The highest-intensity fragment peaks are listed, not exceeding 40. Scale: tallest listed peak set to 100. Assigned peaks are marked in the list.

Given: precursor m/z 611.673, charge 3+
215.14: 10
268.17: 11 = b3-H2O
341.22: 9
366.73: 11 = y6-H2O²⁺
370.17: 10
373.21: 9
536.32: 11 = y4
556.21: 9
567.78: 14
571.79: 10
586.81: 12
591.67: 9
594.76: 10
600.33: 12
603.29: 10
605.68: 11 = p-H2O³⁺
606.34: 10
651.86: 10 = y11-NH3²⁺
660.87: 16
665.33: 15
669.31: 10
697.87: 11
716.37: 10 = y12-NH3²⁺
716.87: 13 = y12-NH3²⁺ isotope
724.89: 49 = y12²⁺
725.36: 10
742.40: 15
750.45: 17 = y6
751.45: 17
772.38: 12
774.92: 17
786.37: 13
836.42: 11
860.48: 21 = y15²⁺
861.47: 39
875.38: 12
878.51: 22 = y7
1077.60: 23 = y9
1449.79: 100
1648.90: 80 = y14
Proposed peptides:
- IATVELEQAQTLFNKK	high, 90%
PTMs: none
Formula: C82H137N21O26
Explained intensity: 40%
Cleavages seen: 7 of 15
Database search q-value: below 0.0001
Order not shown by the fragments: T3-V4, E5-E7, Q8-A9, T11-L12, F13-K16

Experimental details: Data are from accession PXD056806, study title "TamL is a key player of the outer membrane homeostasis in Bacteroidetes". Sample origin: Flavobacterium johnsoniae. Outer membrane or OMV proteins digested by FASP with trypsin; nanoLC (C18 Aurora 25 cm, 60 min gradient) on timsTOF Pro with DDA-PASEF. The enzyme used for digestion was trypsin. The mass spectrometer was timsTOF Pro.